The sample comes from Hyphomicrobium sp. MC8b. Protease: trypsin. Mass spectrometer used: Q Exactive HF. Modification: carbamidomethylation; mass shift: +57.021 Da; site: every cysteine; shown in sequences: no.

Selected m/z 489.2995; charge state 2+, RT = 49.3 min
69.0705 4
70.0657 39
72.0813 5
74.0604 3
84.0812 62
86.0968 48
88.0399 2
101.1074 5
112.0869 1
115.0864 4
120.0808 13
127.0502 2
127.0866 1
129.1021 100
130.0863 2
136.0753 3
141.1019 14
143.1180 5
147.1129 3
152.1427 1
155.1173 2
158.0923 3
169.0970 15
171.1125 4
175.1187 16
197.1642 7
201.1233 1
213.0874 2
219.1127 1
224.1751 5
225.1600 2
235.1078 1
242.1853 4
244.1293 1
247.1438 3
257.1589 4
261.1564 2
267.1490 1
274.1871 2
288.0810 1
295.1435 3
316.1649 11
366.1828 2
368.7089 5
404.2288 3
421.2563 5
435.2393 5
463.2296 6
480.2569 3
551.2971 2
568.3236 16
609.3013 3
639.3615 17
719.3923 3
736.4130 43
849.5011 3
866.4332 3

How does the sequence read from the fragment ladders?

With m/z 489.2995 and charge 2+, the precursor has a neutral mass of 976.584 Da.

The y-ion series, read from the C-terminus, with a start of 19.018 (water plus a proton):
y1 175.1187: +156.1009 = R
y2 274.1871: +99.0684 = V
y3 421.2563: +147.0692 = F
y4 568.3236: +147.0673 = F
y5 639.3615: +71.0379 = A
y6 736.4130: +97.0515 = P
y7 849.5011: +113.0881 = L/I
From the last y ion to the intact peptide (MH+): 128.09 = K

Peptide matched to the spectrum: KLPAFFVR, computed mass 976.586 Da. The masses do not tell L from I, so that choice is not read from the ladders.

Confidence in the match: 99%
Annotated peaks: imm(P) = 70.0657, imm(V) = 72.0813, imm(K-NH3) = 84.0812, imm(L/I) = 86.0968, a1 = 101.1074, imm(R-NH3) = 112.0869, imm(F) = 120.0808, int. PA-CO = 141.1019, y1-NH3 = 158.0923, int. PA = 169.0970, y1 = 175.1187, int. AF = 219.1127, b2-H2O = 224.1751, b2-NH3 = 225.1600, b2 = 242.1853, int. FV = 247.1438, y2-NH3 = 257.1589, int. FF-CO = 267.1490, y2 = 274.1871, int. FF = 295.1435, int. PAF = 316.1649, int. AFF = 366.1828, y6^2 = 368.7089, y3-NH3 = 404.2288, y3 = 421.2563, y4-NH3 = 551.2971, y4 = 568.3236, y5 = 639.3615, y6-NH3 = 719.3923, y6 = 736.4130, y7 = 849.5011